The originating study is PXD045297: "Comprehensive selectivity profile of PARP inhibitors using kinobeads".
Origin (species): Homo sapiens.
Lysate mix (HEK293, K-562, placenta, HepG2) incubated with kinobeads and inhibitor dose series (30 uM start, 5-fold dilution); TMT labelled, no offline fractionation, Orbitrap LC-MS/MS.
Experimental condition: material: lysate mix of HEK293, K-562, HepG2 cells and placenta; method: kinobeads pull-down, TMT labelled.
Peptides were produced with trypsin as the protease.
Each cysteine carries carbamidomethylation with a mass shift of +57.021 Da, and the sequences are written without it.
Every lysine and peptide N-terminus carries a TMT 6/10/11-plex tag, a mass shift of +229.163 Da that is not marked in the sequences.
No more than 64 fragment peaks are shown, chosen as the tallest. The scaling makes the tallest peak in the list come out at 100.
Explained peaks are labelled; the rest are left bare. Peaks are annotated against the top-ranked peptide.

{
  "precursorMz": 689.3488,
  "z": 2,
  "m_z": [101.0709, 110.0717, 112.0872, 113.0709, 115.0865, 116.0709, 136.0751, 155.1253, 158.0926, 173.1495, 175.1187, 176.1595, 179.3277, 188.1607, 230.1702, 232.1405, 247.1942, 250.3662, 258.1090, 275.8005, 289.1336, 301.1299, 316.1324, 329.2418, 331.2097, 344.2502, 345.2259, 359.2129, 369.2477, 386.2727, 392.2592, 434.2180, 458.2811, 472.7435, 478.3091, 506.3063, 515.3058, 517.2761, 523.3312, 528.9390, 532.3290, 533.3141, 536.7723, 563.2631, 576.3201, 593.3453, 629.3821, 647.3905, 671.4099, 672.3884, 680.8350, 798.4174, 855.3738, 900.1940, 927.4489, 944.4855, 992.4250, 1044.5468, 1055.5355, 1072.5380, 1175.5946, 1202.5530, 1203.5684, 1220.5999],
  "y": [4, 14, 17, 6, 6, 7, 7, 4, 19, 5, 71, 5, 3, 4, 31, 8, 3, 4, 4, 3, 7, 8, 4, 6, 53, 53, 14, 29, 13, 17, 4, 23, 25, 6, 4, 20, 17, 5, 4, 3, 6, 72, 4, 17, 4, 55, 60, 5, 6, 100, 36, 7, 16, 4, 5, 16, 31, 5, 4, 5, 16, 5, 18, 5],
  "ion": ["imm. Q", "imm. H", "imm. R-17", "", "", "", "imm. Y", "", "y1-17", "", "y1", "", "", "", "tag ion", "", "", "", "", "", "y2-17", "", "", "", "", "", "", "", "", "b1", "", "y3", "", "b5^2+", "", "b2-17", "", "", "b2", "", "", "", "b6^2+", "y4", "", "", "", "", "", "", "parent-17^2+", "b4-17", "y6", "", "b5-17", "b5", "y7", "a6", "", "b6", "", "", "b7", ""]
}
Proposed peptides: {"RHYEEQMR": 0.95}
PTMs: only the fixed ones
Explained intensity: 38%
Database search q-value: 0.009
Protein match: TRAF2 and NCK-interacting protein kinase (TNIK, Q9UKE5)
Protein's organism: Homo sapiens
Neutral mass: 1376.683 Da
Order not fixed by the main ion series: Y3-E4